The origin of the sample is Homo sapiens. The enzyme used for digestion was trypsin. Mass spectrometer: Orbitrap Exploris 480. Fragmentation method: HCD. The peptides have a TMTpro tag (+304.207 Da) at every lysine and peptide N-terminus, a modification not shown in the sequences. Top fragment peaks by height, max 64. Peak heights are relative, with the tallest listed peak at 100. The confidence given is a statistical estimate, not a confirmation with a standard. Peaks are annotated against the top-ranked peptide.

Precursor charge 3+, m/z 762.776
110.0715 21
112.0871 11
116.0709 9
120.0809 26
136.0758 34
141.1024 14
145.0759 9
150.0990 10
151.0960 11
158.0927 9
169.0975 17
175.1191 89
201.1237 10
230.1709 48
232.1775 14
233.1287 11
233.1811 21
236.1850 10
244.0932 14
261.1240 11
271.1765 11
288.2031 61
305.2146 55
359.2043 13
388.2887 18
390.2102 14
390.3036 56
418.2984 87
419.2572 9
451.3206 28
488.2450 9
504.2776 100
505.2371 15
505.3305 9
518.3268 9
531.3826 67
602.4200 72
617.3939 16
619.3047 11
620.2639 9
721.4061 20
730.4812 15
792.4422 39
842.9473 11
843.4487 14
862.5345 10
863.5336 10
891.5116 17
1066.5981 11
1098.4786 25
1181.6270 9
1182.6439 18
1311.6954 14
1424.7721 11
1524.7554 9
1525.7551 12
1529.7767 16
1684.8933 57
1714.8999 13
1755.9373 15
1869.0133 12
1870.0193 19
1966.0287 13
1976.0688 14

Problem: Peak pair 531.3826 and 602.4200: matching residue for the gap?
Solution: The gap is 71.0374, which matches alanine (A), residue mass 71.0371.

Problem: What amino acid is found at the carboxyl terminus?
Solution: Arginine, symbol R.

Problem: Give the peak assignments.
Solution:
| m/z | ion |
|---|---|
| 112.0871 | immonium R-NH3 |
| 136.0758 | immonium Y |
| 141.1024 | int. AP-CO |
| 158.0927 | y1-NH3+ |
| 169.0975 | int. AP |
| 175.1191 | y1+ |
| 233.1287 | int. PY-CO |
| 261.1240 | int. PY |
| 271.1765 | y2-NH3+ |
| 288.2031 | y2+ |
| 305.2146 | whole tag |
| 390.3036 | a1+ |
| 418.2984 | b1+ |
| 504.2776 | y4+ |
| 531.3826 | b2+ |
| 602.4200 | b3+ |
| 619.3047 | y5+ |
| 842.9473 | y11++ |
| 843.4487 | y11++ 13C |
| 862.5345 | b5+ |
| 863.5336 | b5+ 13C |
| 1066.5981 | int. PYLEMK |
| 1182.6439 | y7+ |
| 1311.6954 | y8+ |
| 1424.7721 | y9+ |
| 1684.8933 | y11+ |
| 1755.9373 | y12+ |
| 1869.0133 | y13+ |
| 1870.0193 | y13+ 13C |

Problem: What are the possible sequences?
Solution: ILAPYLEMKDSEIR [firm]

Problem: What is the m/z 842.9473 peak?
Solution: m/z 842.9473 = y11++; the last 11 residues (PYLEMKDSEIR), charge 2+.